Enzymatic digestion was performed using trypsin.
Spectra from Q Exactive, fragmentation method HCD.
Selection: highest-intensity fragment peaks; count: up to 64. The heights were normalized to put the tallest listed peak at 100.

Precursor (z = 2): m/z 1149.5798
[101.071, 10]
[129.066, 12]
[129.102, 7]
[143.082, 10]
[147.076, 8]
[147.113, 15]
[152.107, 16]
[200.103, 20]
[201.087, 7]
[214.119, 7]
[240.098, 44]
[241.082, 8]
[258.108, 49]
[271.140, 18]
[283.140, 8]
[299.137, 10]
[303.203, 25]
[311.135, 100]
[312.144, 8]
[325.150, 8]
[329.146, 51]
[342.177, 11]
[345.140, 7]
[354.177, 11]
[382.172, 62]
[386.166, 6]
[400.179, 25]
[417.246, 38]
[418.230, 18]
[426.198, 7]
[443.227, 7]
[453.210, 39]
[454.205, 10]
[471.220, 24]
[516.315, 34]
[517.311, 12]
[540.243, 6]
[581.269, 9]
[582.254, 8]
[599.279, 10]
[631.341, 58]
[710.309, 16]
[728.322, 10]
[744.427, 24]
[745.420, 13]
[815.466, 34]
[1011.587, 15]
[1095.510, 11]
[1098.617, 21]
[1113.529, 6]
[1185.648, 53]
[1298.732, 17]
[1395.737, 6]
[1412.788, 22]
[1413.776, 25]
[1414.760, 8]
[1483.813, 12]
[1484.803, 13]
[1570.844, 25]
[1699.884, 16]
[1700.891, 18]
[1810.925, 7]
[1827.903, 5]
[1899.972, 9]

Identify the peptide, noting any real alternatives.
1. EQAAAQESANLSSK[+68.0262]AIDVNGVK, probability 0.99

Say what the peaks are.
147.113 = y(1)+, 303.203 = y(3)+, 417.246 = y(4)+, 516.315 = y(5)+, 631.341 = y(6)+, 744.427 = y(7)+, 815.466 = y(8)+, 1011.587 = y(9)+, 1098.617 = y(10)+, 1185.648 = y(11)+, 1298.732 = y(12)+, 1412.788 = y(13)+, 1483.813 = y(14)+, 1570.844 = y(15)+, 1699.884 = y(16)+, 258.108 = b(2)+, 329.146 = b(3)+, 400.179 = b(4)+, 471.220 = b(5)+, 599.279 = b(6)+, 728.322 = b(7)+, 129.102 = y(1)-H2O+, 1395.737 = y(13)-NH3+, 1810.925 = y(17)-NH3+, 240.098 = b(2)-H2O+, 241.082 = b(2)-NH3+, 311.135 = b(3)-H2O+, 382.172 = b(4)-H2O+, 453.210 = b(5)-H2O+, 581.269 = b(6)-H2O+, 582.254 = b(6)-NH3+, 710.309 = b(7)-H2O+, 1095.510 = b(11)-H2O+, 443.227 = a(5)+, 143.082 = internal AA, 200.103 = internal QA, 214.119 = internal VN, 271.140 = internal QAA, 342.177 = internal QAAA, 345.140 = internal QES, 386.166 = internal DVNG, 101.071 = imm Q, 1700.891 = y(16)+ 13C